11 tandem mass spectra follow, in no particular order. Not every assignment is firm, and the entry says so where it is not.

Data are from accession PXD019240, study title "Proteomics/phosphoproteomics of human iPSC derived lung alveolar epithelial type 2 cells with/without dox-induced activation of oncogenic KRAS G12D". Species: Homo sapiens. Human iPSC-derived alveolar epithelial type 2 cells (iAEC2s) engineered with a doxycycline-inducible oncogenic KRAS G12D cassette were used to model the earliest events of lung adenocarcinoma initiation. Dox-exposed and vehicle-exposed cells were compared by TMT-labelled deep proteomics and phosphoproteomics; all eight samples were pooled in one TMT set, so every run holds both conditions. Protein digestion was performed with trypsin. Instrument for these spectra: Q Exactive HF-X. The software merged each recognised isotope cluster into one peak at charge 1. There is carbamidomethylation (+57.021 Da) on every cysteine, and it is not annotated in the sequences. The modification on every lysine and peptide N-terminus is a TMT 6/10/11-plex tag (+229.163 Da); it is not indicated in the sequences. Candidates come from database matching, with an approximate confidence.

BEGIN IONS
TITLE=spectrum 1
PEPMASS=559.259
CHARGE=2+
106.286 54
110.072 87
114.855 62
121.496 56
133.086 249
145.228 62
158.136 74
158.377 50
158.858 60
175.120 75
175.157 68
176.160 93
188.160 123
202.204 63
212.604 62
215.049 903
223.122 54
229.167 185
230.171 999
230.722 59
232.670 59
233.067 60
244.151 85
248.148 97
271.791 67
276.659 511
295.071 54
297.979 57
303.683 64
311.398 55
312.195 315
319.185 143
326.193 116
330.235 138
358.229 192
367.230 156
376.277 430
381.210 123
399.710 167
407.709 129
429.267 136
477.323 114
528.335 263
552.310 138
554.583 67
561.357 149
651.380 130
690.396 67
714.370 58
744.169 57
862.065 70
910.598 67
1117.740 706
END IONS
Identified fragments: -
Peptide call: no peptide assigned

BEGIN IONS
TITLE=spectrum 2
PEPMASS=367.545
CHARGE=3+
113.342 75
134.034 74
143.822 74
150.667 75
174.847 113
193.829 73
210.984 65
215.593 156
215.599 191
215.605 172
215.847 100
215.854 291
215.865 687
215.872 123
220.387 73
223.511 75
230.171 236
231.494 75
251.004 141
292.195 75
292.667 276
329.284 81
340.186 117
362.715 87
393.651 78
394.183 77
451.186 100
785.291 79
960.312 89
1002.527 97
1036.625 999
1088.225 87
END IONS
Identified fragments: -
Peptide call: unknown

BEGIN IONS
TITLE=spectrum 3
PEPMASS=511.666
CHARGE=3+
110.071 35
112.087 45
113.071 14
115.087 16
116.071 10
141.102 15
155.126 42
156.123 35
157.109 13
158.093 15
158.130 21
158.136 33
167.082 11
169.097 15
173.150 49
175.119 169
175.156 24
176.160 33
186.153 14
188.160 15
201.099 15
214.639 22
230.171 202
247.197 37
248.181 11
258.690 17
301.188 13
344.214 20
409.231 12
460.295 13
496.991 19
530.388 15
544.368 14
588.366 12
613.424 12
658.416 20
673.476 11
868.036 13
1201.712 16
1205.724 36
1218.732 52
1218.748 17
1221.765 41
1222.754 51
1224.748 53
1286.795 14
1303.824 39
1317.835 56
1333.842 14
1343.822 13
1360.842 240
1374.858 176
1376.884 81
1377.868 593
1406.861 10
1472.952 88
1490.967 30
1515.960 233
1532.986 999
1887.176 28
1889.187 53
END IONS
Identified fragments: 175.119 = y1 +R, 344.214 = b1 +N, 157.109 = y1-H2O, 158.093 = y1-NH3, 673.476 = a2, 1532.986 = precursor, 112.087 = immonium R-NH3, 230.171 = tag ion
Peptide call: NKGAAKTR
P(correct): 0.35
Alternatives: anything else, 0.65

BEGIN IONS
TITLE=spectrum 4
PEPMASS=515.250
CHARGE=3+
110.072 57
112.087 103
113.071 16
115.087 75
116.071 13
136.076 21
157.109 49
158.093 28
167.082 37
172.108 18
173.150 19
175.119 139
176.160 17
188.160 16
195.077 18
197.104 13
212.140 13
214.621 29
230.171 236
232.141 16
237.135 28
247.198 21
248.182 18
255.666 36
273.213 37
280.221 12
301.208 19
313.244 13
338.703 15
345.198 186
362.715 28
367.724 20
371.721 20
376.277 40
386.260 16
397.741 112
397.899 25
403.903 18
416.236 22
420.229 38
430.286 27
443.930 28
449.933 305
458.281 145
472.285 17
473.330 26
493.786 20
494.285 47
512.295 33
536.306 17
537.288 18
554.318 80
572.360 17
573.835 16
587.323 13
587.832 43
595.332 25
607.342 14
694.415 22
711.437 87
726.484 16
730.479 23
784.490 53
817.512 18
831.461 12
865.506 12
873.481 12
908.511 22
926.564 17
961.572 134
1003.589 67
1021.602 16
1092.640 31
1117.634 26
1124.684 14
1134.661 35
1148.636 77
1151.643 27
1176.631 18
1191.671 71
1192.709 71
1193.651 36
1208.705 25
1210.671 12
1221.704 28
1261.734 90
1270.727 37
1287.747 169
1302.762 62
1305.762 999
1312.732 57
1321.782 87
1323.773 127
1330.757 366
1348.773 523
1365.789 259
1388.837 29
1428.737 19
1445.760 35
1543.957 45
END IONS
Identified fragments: 175.119 = y1 +R, 232.141 = y2 +G, 345.198 = b1 +D, 458.281 = b2 +I, 711.437 = b4 +PR, 157.109 = y1-H2O, 158.093 = y1-NH3, 554.318 = y5-H3PO4, 694.415 = b4-NH3, 397.741 = b5-H3PO4++, 430.286 = a2, 112.087 = immonium R-NH3, 230.171 = tag ion
Peptide call: DIPRT[+79.9663]PS[+79.9663]RGR
P(correct): 0.80
Alternatives: anything else, 0.20

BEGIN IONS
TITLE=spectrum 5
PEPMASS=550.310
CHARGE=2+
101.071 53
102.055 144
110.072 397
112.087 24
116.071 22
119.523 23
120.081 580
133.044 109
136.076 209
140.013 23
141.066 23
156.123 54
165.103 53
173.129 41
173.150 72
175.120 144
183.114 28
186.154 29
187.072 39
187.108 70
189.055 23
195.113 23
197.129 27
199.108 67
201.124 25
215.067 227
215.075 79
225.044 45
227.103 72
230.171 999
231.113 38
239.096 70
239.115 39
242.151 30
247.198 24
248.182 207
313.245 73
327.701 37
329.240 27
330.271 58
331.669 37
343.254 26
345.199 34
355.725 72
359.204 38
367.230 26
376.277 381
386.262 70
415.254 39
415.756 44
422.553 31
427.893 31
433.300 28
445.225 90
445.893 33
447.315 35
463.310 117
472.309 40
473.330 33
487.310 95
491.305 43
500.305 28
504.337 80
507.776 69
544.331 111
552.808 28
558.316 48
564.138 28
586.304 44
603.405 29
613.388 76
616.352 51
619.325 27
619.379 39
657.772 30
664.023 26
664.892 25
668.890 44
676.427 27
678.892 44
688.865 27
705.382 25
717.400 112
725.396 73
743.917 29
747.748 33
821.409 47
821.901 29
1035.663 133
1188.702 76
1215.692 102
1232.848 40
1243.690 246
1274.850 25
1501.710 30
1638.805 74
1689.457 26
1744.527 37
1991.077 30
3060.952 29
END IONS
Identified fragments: -
Peptide call: none found

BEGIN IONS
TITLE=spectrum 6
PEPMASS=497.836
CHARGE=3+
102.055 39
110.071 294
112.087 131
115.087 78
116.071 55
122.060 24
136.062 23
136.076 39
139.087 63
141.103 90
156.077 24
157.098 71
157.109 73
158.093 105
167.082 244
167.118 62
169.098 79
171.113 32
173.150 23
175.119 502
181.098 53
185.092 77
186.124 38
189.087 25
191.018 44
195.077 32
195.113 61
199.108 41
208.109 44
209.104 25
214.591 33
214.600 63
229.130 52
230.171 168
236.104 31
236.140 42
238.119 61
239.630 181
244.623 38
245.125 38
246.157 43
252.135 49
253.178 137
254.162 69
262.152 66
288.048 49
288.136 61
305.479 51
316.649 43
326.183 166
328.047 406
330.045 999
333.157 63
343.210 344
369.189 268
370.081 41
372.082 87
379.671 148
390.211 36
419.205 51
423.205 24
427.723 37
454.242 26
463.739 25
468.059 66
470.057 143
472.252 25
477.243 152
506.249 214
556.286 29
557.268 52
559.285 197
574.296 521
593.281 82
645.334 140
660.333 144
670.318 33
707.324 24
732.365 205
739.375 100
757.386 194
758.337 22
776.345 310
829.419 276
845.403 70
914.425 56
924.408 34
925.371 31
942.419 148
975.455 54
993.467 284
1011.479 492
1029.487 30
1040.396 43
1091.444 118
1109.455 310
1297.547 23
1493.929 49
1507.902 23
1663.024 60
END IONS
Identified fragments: -
Peptide call: not identified

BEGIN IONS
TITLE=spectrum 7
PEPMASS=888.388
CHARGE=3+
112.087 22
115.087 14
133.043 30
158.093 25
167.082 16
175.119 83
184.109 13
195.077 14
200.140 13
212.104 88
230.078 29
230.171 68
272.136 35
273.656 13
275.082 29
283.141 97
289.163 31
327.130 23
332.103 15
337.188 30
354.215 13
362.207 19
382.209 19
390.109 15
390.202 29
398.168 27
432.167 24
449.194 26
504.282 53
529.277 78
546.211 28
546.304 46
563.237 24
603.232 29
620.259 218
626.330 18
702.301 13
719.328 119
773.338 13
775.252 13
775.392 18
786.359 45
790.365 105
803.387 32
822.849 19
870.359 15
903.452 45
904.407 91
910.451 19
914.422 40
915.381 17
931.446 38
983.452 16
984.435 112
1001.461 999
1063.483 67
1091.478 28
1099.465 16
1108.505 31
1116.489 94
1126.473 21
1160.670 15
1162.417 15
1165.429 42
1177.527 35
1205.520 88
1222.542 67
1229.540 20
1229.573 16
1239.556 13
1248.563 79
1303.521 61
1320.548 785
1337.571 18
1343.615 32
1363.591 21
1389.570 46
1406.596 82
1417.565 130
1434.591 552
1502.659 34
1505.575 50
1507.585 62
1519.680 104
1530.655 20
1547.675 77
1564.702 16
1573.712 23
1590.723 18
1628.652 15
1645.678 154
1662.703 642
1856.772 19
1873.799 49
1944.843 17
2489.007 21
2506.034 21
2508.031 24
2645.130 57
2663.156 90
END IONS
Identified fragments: -
Peptide call: unknown

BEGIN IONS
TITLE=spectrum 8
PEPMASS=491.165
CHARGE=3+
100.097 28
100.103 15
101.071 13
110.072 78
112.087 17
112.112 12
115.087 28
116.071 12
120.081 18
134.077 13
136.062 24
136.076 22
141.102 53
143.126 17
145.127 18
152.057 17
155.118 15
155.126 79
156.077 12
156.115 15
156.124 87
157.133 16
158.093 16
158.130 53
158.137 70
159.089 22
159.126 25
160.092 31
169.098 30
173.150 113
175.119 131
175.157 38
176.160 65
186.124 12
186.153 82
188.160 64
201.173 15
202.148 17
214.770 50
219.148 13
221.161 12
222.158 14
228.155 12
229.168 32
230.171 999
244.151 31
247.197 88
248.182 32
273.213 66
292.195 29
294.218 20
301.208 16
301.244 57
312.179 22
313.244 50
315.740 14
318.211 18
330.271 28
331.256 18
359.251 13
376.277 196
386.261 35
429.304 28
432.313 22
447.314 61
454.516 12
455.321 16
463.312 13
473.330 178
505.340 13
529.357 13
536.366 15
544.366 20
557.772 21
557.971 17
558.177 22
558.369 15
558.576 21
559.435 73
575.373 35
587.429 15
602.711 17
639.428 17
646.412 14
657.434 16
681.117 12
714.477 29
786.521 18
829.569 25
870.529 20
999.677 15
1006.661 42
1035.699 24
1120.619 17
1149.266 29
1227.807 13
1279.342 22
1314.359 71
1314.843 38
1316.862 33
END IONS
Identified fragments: -
Peptide call: unknown

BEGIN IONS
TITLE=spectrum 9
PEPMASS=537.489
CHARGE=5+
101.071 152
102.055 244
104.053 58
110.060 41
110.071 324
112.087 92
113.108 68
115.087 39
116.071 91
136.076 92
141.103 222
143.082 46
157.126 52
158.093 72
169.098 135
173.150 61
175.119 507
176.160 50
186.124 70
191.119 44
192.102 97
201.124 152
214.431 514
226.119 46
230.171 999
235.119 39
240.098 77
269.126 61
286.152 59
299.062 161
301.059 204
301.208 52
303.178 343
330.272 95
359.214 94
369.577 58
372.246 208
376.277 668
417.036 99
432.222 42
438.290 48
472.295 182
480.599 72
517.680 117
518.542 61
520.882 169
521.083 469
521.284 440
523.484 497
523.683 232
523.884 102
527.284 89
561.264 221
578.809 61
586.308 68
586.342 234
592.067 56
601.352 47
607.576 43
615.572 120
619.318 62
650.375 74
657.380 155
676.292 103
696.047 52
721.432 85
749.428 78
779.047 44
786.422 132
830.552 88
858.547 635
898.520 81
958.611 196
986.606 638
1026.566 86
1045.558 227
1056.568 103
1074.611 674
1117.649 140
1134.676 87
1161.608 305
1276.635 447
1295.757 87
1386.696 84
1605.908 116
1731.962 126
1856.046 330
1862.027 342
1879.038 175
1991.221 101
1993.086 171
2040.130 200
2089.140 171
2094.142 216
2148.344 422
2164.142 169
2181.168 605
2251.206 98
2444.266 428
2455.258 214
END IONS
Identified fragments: -
Peptide call: unidentified

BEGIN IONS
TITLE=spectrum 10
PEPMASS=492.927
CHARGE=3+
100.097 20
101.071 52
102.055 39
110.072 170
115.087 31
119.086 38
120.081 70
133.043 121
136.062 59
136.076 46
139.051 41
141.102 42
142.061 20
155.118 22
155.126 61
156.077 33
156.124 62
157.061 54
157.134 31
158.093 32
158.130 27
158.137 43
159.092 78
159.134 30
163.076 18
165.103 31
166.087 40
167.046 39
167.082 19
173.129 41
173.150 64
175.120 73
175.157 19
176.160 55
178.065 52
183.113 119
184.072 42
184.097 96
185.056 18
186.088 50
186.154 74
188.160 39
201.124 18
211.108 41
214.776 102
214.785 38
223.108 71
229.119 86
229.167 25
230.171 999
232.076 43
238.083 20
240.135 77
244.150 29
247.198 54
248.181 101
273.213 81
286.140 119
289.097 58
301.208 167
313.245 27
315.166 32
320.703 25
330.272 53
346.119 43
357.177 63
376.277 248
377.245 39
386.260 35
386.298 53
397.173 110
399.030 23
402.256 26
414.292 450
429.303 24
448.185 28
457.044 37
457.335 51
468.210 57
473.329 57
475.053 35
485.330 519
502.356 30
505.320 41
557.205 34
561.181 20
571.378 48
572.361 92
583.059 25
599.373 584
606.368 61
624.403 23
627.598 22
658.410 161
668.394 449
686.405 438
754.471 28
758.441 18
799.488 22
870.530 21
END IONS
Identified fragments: -
Peptide call: no confident match

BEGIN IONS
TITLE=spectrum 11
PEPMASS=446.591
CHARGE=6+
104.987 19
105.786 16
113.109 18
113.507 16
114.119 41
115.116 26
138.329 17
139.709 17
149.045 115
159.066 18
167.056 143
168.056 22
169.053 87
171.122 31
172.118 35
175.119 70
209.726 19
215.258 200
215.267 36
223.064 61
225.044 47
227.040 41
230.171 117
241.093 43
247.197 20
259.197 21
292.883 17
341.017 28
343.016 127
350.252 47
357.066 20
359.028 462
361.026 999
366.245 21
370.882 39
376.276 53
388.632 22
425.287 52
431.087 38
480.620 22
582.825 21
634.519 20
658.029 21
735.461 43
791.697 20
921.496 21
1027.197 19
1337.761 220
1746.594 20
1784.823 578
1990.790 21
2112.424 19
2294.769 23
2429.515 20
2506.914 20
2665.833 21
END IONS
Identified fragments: 376.276 = y1 +K, 1337.761 = b7, 230.171 = tag ion
Peptide call: EYLSEKETWKTESK
P(correct): 0.25
Alternatives: anything else, 0.75